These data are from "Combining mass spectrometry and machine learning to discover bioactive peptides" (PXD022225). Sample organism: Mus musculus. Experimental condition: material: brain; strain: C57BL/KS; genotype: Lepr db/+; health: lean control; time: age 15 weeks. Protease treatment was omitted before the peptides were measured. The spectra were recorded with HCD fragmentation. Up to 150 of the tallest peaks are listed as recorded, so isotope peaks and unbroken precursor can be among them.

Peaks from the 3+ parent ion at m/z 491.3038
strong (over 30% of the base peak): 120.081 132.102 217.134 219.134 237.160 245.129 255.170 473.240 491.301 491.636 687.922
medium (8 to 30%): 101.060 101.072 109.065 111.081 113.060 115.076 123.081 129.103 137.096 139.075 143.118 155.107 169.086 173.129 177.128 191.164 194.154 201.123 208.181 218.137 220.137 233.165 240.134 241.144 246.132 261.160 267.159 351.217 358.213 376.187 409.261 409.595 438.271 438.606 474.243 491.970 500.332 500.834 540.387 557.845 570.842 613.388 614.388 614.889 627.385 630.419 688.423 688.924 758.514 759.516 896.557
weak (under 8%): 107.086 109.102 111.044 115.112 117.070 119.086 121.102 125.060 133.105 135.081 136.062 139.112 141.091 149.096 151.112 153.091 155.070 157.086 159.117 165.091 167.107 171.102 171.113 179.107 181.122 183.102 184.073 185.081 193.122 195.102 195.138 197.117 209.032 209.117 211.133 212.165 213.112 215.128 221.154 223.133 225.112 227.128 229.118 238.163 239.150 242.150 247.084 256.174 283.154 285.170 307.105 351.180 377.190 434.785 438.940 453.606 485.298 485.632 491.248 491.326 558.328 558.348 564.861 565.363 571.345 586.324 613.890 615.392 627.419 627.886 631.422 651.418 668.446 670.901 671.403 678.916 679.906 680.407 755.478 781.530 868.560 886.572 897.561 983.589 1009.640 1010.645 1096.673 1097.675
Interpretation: PFLDIQKKLGISL (almost certain, 99%)
PTMs: none | Elemental formula: C70H118N16O18 | Calculated mass: 1470.8810 Da | Precursor mass error: +5.8 ppm | Source protein: NADH dehydrogenase [ubiquinone] iron-sulfur protein 5 (Ndufs5, Q99LY9) | Location: 2-14 | Protein's organism: Mus musculus | Measured neutral mass: 1470.890 Da | Order taken from the database: K8-G10
Annotation:
132.10 y1
219.13 y2
630.42 y6
758.51 y7
886.57 y8
500.33 y9^2+
557.85 y10^2+
614.39 y11^2+
687.92 y12^2+
245.13 b2
358.21 b3
473.24 b4
586.32 b5
570.84 b10^2+
627.39 b11^2+
670.90 b12^2+
201.12 y2-H2O
613.39 y6-NH3
868.56 y8-H2O
434.79 y8-H2O^2+
1096.67 y10-H2O
678.92 y12-H2O^2+
217.13 a2
558.33 a5
485.30 precursor-H2O^3+
491.30 precursor^3+
143.12 internal LG-CO
171.11 internal LG
229.12 internal LD
233.17 internal FL-CO
242.15 internal IQ
261.16 internal FL
376.19 internal FLD
101.07 immonium Q
120.08 immonium F
133.11 y1 13C
218.14 a2 13C
220.14 y2 13C
246.13 b2 13C
377.19 internal FLD 13C
474.24 b4 13C
485.63 precursor-H2O^3+ 13C
491.64 precursor^3+ 13C
491.97 precursor^3+ 13C2
500.83 y9^2+ 13C
558.35 y10^2+ 13C
571.35 b10^2+ 13C
614.89 y11^2+ 13C
615.39 y11^2+ 13C2
627.89 b11^2+ 13C
631.42 y6 13C
671.40 b12^2+ 13C
688.42 y12^2+ 13C
688.92 y12^2+ 13C2
759.52 y7 13C
1097.68 y10-H2O 13C